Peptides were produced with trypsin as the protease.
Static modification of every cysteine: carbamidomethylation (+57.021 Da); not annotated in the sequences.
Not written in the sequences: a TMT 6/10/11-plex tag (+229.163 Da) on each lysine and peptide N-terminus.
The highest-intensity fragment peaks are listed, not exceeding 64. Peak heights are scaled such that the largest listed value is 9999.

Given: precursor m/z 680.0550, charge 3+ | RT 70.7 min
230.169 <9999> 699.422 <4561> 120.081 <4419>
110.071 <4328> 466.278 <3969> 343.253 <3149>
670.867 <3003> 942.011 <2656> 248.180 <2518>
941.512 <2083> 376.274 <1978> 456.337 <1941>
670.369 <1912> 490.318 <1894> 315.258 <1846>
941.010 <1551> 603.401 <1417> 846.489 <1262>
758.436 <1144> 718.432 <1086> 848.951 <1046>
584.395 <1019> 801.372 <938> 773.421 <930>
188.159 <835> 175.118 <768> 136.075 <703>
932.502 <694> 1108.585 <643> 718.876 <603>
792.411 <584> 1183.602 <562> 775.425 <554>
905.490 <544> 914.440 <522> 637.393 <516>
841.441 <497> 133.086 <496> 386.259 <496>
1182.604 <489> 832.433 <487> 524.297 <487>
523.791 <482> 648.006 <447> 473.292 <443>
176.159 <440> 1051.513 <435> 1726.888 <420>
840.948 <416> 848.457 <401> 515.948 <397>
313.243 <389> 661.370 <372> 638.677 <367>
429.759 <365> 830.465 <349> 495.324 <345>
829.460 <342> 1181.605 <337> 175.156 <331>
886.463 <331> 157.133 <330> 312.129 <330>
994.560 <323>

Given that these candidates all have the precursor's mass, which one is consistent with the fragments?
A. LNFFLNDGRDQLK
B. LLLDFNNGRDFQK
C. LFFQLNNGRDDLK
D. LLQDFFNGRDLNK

The answer is LLQDFFNGRDLNK, option D.

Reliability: confident, 99%
Interpreted peaks: imm F at 120.081 | cleaved tag at 230.169 | a1 at 315.258 | b1 at 343.253 | y1 at 376.274 | b2 at 456.337 | y6^2+ at 466.278 | y2-NH3 at 473.292 | y2 at 490.318 | b3 at 584.395 | y3 at 603.401 | y9^2+ at 670.369 | y9^2+ 13C at 670.867 | b4 at 699.422 | y4 at 718.432 | y10-H2O^2+ at 718.876 | b5-NH3 at 829.460 | b5-NH3 13C at 830.465 | b5 at 846.489 | y12^2+ at 848.457